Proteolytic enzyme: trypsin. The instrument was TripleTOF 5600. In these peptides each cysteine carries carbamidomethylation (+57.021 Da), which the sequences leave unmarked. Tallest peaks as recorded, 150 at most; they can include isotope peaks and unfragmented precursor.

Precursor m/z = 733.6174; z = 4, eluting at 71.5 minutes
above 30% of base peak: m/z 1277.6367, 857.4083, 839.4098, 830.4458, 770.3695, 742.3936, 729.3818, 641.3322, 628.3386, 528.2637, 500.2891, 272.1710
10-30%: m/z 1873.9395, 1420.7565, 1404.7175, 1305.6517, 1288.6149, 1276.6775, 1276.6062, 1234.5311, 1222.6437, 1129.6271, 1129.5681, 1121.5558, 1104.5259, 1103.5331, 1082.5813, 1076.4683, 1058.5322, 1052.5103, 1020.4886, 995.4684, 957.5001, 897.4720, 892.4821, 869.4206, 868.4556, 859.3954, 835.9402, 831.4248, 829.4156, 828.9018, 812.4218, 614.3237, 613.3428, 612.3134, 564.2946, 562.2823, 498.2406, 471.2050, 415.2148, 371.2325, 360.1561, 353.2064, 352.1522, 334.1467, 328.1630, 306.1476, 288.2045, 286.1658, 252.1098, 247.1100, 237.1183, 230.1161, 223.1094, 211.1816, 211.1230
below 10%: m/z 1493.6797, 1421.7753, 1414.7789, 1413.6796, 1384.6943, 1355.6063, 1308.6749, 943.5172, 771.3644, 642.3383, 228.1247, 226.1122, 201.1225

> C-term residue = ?
That is arginine (R).

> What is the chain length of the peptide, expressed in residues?
Peptide length = 26 residues.

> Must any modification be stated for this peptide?
No, none.

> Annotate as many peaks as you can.
y2 (272.1710), y3 (371.2325), y4 (500.2891), y5 (628.3386), y6 (729.3818), y7 (830.4458), y8 (943.5172), y9 (1058.5322), y10 (1129.5681), y11 (1276.6775), b6 (641.3322), b7 (770.3695), b8 (857.4083), b9 (1020.4886), b12 (1305.6517), b13 (1404.7175), b17 (1873.9395), y7-H2O (812.4218), y16-NH3++ (897.4720), b2-NH3 (211.1230), b8-H2O (839.4098), b10-H2O (1103.5331), b12-NH3 (1288.6149), a6 (613.3428), a8 (829.4156), a12 (1277.6367), internal-NH (252.1098), internal-SYT (352.1522), internal-VNHF (498.2406), b6 isotope (642.3383)

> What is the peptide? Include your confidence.
RAENGLESYTLAVNHFADLTTQEVPR (confident, 99%)